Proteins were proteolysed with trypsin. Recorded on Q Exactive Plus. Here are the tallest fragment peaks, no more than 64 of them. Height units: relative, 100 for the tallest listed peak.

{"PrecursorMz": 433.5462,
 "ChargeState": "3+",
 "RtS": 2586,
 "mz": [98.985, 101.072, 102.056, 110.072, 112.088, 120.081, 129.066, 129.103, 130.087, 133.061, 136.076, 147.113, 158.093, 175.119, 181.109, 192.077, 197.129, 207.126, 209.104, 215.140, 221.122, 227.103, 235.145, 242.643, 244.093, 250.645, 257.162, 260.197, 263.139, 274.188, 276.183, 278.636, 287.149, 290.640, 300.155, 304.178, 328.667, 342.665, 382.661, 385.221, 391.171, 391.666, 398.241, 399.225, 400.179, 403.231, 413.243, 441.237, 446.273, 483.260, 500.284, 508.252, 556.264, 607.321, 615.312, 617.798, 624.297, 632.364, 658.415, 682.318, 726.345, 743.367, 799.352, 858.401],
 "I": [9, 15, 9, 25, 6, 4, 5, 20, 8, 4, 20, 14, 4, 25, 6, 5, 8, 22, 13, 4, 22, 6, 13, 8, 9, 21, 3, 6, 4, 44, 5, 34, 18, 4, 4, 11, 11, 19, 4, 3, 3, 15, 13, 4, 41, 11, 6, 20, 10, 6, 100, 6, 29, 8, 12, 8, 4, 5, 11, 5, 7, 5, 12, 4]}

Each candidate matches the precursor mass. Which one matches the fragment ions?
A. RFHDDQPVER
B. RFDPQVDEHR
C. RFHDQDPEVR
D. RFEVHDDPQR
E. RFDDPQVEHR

Answer: C
b and y ions matched: 13 for A, 3 for B, 16 for C, 2 for D and 3 for E.

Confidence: secure, 99%
Marked peaks:
175.119  y(1) +R
274.188  y(2) +V
403.231  y(3) +E
500.284  y(4) +P
250.645  y(4)++
615.312  y(5) +D
743.367  y(6) +Q
858.401  y(7) +D
304.178  b(2) +RF
441.237  b(3) +H
221.122  b(3)++
556.264  b(4) +D
278.636  b(4)++
342.665  b(5)++ +Q
799.352  b(6) +D
400.179  b(6)++
158.093  y(1)-NH3
257.162  y(2)-NH3
385.221  y(3)-H2O
483.260  y(4)-NH3
726.345  y(6)-NH3
287.149  b(2)-NH3
391.171  b(6)-H2O++
391.666  b(6)-NH3++
276.183  a(2)
413.243  a(3)
227.103  PE internal
244.093  DQ internal
101.072  immonium Q
102.056  immonium E
110.072  immonium H
112.088  immonium R-NH3
120.081  immonium F